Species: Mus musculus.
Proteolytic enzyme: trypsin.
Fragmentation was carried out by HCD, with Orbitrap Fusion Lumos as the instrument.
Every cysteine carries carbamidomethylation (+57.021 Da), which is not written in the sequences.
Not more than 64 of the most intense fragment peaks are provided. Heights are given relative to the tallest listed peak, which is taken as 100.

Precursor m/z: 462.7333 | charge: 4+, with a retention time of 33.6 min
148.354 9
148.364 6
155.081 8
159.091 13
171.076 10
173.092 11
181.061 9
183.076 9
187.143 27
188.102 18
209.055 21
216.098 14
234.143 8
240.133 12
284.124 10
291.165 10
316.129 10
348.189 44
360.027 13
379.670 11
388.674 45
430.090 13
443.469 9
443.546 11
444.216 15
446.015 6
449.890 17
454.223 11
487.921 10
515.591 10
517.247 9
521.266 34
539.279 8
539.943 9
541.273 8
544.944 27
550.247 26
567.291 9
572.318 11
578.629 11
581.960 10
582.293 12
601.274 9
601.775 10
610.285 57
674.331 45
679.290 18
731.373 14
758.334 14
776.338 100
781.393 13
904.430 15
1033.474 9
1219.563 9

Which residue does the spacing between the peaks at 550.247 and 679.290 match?
Here the gap is 129.043, a match for glutamate (E) with its residue mass of 129.043.

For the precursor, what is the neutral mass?
1846.904 Da [(m/z − 1.00728) × 4].

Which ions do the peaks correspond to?
155.08: internal TA-H2O
159.09: immonium W
173.09: internal TA
188.10: a(2)
216.10: b(2)
234.14: y(2)
291.17: y(3)
316.13: internal WE
348.19: y(4)
379.67: y(8)-H2O(2+)
388.67: y(8)(2+)
444.22: y(9)-NH3(2+)
449.89: y(12)(3+)
517.25: y(10)(2+)
521.27: y(14)(3+)
544.94: y(15)(3+)
550.25: y(6)
572.32: internal KWEK
578.63: y(16)(3+)
601.27: y(11)-H2O(2+)
601.78: y(11)-NH3(2+)
610.29: y(11)(2+)
674.33: y(12)(2+)
679.29: y(7)
758.33: y(8)-H2O
776.34: y(8)
781.39: y(14)(2+)
904.43: y(9)
1033.47: y(10)
1219.56: y(11)

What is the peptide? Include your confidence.
NTATIKWEKPESDGGSK
Conf.: 0.99

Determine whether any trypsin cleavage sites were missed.
1 (after K6).